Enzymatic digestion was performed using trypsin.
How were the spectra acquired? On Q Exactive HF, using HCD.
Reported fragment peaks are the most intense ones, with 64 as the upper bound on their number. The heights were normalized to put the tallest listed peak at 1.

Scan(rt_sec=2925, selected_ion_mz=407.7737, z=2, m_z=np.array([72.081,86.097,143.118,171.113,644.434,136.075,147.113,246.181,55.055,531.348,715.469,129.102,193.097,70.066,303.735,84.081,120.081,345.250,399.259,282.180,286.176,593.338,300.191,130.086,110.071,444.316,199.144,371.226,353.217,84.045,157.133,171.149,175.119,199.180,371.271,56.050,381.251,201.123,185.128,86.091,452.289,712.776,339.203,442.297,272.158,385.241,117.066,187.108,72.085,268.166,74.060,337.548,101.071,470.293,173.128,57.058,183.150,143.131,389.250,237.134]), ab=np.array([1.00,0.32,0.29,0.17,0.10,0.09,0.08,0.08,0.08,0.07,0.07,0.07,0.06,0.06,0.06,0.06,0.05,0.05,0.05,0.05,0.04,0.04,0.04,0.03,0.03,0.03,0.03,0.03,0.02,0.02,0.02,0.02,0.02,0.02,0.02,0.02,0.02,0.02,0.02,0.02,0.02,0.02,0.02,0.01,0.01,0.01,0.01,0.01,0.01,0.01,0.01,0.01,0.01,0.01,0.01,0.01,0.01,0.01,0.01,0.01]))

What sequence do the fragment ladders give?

For the precursor at m/z 407.7737 in charge state 2+, the neutral mass is 813.533 Da.

Reading from the C-terminal end, the y series starts at water plus a proton (19.018):
y1 147.113: +128.095 = K
y2 246.181: +99.068 = V
y3 345.250: +99.069 = V
y4 444.316: +99.066 = V
y5 531.348: +87.032 = S
y6 644.434: +113.086 = L/I
y7 715.469: +71.035 = A
Subtract the last y ion from the whole peptide (MH+): 99.07 = V

b series (read from the N-terminus; start 1.007, a proton):
b2 171.113: +170.106 = a mass that would fit A + V, or G + L/I
b4 371.226: +200.113 = a mass that would fit L/I + S, or T + V
b5 470.293: +99.067 = V
Subtract the last b ion from the whole peptide (MH+, less water): 326.24 = an unresolved gap

Peptide matched to the spectrum: VALSVVVK, computed mass 813.532 Da. The steps do not tell L from I, so the letters chosen there are not shown by the ladders.

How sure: confident
Peaks accounted for:
72.08,V immonium
86.10,L/I immonium
143.12,a2
171.11,b2
644.43,y6
147.11,y1
246.18,y2
531.35,y5
715.47,y7
129.10,y1-H2O
84.08,K-NH3 immonium
345.25,y3
399.26,parent-NH3^2
282.18,internal-LSV-H2O
286.18,internal-SVV
300.19,internal-LSV
130.09,y1-NH3
444.32,y4
199.14,internal-VV
371.23,b4
353.22,b4-H2O
157.13,internal-AL-CO
171.15,internal-VV-CO
201.12,internal-LS
185.13,internal-AL
452.29,b5-H2O
272.16,internal-ALS
385.24,internal-SVVV
187.11,internal-SV
268.17,internal-SVV-H2O
470.29,b5
173.13,internal-LS-CO